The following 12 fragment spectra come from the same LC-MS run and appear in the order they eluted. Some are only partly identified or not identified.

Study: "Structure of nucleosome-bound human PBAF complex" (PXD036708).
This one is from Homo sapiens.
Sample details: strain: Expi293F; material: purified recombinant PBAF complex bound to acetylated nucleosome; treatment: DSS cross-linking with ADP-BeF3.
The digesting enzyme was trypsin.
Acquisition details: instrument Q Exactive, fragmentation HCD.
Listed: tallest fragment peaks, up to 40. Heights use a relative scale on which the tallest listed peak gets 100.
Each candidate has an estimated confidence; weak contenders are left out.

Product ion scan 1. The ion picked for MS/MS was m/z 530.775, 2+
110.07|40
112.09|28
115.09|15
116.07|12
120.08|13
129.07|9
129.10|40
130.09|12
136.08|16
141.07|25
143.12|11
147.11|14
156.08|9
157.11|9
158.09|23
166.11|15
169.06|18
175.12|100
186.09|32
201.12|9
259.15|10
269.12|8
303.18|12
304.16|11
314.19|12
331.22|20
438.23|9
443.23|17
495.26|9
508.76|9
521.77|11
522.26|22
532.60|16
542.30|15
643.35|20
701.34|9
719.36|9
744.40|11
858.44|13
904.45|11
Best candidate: ANNTTVERR (secure)
Modifications: none
Calculated mass: 1059.5421 Da
Intensity explained: 53%
Neutral mass: 1059.535 Da
Order not fixed by the main ion series: N3-E7
Peak identities: [(175.12, "y1"), (331.22, "y2"), (438.23, "y7(2+)"), (495.26, "y8(2+)"), (186.09, "b2"), (157.11, "y1-H2O"), (314.19, "y2-NH3"), (443.23, "y3-NH3"), (542.30, "y4-NH3"), (643.35, "y5-NH3"), (744.40, "y6-NH3"), (858.44, "y7-NH3"), (169.06, "b2-NH3"), (158.09, "a2"), (521.77, "prec-H2O(2+)"), (522.26, "prec-NH3(2+)"), (201.12, "TV internal"), (112.09, "imm(R-NH3)")]

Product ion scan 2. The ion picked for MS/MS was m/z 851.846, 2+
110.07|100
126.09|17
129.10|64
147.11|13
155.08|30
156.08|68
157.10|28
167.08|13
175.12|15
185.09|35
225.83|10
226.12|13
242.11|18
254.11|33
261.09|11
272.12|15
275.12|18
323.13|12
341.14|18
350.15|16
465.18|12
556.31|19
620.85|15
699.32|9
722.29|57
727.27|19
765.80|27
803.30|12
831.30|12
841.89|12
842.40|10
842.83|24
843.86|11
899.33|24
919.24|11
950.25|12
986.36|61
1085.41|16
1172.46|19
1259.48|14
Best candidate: ATSPSSSVSGDFDDGHH (secure)
Modifications: none
Calculated mass: 1701.6867 Da
Intensity explained: 68%
Neutral mass: 1701.677 Da
Order not fixed by the main ion series: A1-T2, P4-S5, G10-D11, F12-D13, G15-H16
Peak identities: [(156.08, "y1"), (350.15, "y3"), (465.18, "y4"), (727.27, "y6"), (899.33, "y8"), (986.36, "y9"), (1085.41, "y10"), (1172.46, "y11"), (1259.48, "y12"), (722.29, "y14(2+)"), (765.80, "y15(2+)"), (275.12, "y2-H2O"), (155.08, "b2-H2O"), (242.11, "b3-H2O"), (699.32, "b8-H2O"), (842.83, "prec-H2O(2+)"), (157.10, "SP-CO internal"), (185.09, "SP internal"), (254.11, "SPS-H2O internal"), (272.12, "SPS internal"), (110.07, "imm(H)")]

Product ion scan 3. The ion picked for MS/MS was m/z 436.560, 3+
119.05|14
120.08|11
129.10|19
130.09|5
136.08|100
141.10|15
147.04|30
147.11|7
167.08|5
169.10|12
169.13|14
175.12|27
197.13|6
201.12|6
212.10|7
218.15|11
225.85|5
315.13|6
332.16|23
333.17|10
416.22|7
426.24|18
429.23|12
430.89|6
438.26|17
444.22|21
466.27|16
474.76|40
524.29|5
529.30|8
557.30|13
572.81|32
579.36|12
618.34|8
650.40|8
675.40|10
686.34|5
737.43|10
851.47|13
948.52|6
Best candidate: YN(-nh3)VPNSAIYKR (favoured)
Neutral mass: 1306.658 Da
Peak identities: [(175.12, "y1"), (466.27, "y3"), (579.36, "y4"), (650.40, "y5"), (737.43, "y6"), (851.47, "y7"), (426.24, "y7(2+)"), (948.52, "y8"), (474.76, "y8(2+)"), (524.29, "y9(2+)"), (572.81, "y10(2+)"), (332.16, "a3"), (430.89, "prec-NH3(3+)"), (169.13, "VP-CO internal"), (197.13, "VP internal"), (212.10, "PN internal"), (136.08, "imm(Y)")]

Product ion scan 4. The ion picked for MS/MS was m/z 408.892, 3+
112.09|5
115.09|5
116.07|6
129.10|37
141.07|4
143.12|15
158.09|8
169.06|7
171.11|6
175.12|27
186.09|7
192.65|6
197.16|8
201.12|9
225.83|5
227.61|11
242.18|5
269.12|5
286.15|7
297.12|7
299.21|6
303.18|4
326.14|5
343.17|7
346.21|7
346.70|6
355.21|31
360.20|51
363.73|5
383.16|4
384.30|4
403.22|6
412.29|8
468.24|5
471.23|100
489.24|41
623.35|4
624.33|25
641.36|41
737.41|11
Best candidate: KLGINDIE(-h2o)GQR (favoured)
Neutral mass: 1223.654 Da
Peak identities: [(175.12, "y1"), (303.18, "y2"), (360.20, "y3"), (471.23, "y4"), (242.18, "b2"), (299.21, "b3"), (412.29, "b4"), (641.36, "b6"), (158.09, "y1-NH3"), (286.15, "y2-NH3"), (343.17, "y3-NH3"), (227.61, "y4-NH3(2+)"), (623.35, "b6-H2O"), (624.33, "b6-NH3"), (737.41, "b7-NH3"), (384.30, "a4"), (403.22, "prec-NH3(3+)"), (141.07, "E(-h2o)G-CO internal"), (143.12, "LG-CO internal"), (169.06, "E(-h2o)G internal"), (171.11, "LG internal"), (186.09, "GQ internal"), (297.12, "E(-h2o)GQ internal"), (112.09, "imm(R-NH3)")]

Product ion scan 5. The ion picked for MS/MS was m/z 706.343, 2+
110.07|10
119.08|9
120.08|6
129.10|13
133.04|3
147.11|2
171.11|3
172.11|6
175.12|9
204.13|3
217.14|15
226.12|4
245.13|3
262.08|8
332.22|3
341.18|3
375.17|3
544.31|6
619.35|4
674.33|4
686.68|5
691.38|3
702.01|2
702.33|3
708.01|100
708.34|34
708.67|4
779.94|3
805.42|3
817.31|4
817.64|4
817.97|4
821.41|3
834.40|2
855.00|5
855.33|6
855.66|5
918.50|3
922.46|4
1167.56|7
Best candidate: MISSATSDTGSAKR (probable)
Modifications: none
Calculated mass: 1410.6773 Da
Intensity explained: 14%
Neutral mass: 1410.671 Da
Order not fixed by the main ion series: M1-I2, S3-A5, S7-D8, T9-K13
Peak identities: [(175.12, "y1"), (619.35, "y6"), (821.41, "y8"), (922.46, "y9"), (1167.56, "y12"), (245.13, "b2"), (217.14, "a2")]

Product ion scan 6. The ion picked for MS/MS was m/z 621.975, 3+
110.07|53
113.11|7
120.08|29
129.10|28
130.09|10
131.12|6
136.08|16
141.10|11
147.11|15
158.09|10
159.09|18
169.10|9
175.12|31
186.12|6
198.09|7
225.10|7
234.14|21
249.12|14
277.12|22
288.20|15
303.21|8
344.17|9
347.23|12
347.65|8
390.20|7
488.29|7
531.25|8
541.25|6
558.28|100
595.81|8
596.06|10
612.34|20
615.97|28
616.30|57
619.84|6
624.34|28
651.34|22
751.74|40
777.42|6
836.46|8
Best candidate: QNFHMEQLK(cam)YAELR (outside chance)
Neutral mass: 1862.903 Da
Peak identities: [(175.12, "y1"), (288.20, "y2"), (651.34, "y5"), (836.46, "y6"), (158.09, "y1-NH3"), (225.10, "b2-H2O"), (615.97, "prec-H2O(3+)"), (616.30, "prec-NH3(3+)"), (110.07, "imm(H)"), (120.08, "imm(F)"), (136.08, "imm(Y)")]

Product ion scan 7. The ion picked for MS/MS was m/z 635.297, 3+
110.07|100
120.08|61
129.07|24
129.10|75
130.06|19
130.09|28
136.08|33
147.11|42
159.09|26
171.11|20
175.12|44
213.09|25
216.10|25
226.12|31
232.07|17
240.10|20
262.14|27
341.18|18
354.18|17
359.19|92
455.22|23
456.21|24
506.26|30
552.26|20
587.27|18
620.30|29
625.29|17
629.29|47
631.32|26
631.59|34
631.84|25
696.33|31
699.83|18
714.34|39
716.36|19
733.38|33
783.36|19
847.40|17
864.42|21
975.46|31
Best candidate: TPQQTSASQQ(-nh3)MLNFPDK (uncertain) / TPQQTSASQ(-nh3)QMLNFPDK (outside chance)
Too few site-determining ions to place the modification firmly.
Neutral mass: 1902.869 Da
Peak identities for the first candidate: [(147.11, "y1"), (262.14, "y2"), (359.19, "y3"), (506.26, "y4"), (620.30, "y5"), (733.38, "y6"), (864.42, "y7"), (975.46, "y8"), (552.26, "y9(2+)"), (455.22, "b4"), (714.34, "b7"), (129.10, "y1-H2O"), (130.09, "y1-NH3"), (341.18, "y3-H2O"), (716.36, "y6-NH3"), (847.40, "y7-NH3"), (587.27, "y10-NH3(2+)"), (625.29, "b6-H2O"), (696.33, "b7-H2O"), (783.36, "b8-H2O"), (171.11, "a2"), (629.29, "prec-H2O(3+)"), (213.09, "PD internal"), (216.10, "SQ internal"), (226.12, "PQ internal"), (240.10, "QQ(-nh3) internal"), (354.18, "PQQ internal"), (120.08, "imm(F)")]

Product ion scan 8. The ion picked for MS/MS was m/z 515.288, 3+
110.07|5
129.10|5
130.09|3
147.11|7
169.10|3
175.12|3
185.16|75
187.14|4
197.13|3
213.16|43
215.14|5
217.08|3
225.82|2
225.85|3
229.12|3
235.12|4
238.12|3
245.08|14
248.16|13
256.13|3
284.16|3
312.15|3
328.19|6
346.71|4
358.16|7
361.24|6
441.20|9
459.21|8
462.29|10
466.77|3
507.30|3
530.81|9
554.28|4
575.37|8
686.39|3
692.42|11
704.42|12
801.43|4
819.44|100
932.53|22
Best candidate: no confident match
Neutral mass: 1542.842 Da

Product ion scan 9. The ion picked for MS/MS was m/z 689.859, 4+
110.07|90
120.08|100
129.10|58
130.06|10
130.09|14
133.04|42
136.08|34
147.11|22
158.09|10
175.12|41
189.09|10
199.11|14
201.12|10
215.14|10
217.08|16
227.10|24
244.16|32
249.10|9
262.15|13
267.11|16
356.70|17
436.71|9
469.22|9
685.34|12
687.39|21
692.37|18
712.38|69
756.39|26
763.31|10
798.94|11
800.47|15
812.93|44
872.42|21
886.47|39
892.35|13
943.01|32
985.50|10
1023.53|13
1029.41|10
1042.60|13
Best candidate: KSLVQNNC(cam)LSRPNIFLC(cam)PEIEPK (probable)
Modifications: carbamidomethylation on C8 and carbamidomethylation on C17
Calculated mass: 2755.4149 Da
Intensity explained: 58%
Neutral mass: 2755.407 Da
Order not fixed by the main ion series: K1-N13, P18-E21
Peak identities: [(147.11, "y1"), (244.16, "y2"), (712.38, "y6"), (356.70, "y6(2+)"), (436.71, "y7(2+)"), (985.50, "y8"), (756.39, "b13(2+)"), (812.93, "b14(2+)"), (886.47, "b15(2+)"), (943.01, "b16(2+)"), (129.10, "y1-H2O"), (130.09, "y1-NH3"), (199.11, "b2-NH3"), (201.12, "SL internal"), (227.10, "PE internal"), (469.22, "PEIE internal"), (120.08, "imm(F)"), (133.04, "imm(C(cam))")]

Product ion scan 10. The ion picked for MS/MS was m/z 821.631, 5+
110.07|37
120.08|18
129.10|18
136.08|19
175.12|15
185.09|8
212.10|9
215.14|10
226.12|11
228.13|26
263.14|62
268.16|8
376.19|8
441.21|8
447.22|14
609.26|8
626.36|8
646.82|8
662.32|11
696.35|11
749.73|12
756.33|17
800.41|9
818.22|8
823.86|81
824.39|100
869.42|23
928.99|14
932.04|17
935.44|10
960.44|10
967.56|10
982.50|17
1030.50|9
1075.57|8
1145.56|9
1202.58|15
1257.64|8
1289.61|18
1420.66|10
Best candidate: KC(cam)ILQMTRPVVEGSLGSPPFEKPNIEQGVLNFVQYK at M+1 (uncertain)
Neutral mass: 4103.119 Da (M+1 peak)
Peak identities: [(1075.57, "y18(2+)"), (749.73, "y19(3+)"), (800.41, "b14(2+)"), (928.99, "b17(2+)"), (129.10, "y1-H2O"), (120.08, "imm(F)"), (136.08, "imm(Y)")]

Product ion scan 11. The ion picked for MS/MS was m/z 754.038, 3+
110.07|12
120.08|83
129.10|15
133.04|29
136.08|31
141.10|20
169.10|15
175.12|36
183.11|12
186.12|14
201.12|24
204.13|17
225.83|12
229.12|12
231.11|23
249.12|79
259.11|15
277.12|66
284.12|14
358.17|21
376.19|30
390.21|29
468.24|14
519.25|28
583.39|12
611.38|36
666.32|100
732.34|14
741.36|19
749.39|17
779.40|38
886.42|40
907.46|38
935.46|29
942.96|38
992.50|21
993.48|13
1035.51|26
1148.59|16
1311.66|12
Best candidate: EFVIC(cam)DK(cam)YLQQIFESQR (uncertain) / EFVIC(cam)D(cam)KYLQQIFESQR (outside chance)
Too few site-determining ions to place the modification firmly.
Neutral mass: 2259.092 Da
Peak identities for the first candidate: [(175.12, "y1"), (390.21, "y3"), (519.25, "y4"), (666.32, "y5"), (779.40, "y6"), (907.46, "y7"), (1035.51, "y8"), (1148.59, "y9"), (1311.66, "y10"), (886.42, "y13(2+)"), (942.96, "y14(2+)"), (992.50, "y15(2+)"), (277.12, "b2"), (376.19, "b3"), (741.36, "b11(2+)"), (259.11, "b2-H2O"), (358.17, "b3-H2O"), (249.12, "a2"), (120.08, "imm(F)"), (133.04, "imm(C(cam))"), (136.08, "imm(Y)")]

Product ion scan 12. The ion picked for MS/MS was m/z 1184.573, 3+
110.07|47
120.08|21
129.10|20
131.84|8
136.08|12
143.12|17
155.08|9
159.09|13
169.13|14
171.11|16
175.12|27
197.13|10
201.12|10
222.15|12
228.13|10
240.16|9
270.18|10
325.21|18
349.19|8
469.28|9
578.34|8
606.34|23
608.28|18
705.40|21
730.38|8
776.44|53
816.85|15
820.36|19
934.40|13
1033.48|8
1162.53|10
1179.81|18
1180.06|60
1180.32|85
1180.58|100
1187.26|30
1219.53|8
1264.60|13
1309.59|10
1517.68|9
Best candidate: AGGLGLNLQSADTVIIFDSDWNPH(cam)QDLQAQDR (outside chance) / AGGLGLNLQSADTVIIFDSDWNPHQD(cam)LQAQDR (outside chance)
Too few site-determining ions to place the modification firmly.
Neutral mass: 3550.697 Da
Peak identities for the first candidate: [(175.12, "y1"), (730.38, "y6"), (1264.60, "y10"), (469.28, "b6"), (1180.58, "b13-H2O"), (228.13, "GGL internal"), (110.07, "imm(H)"), (120.08, "imm(F)"), (159.09, "imm(W)")]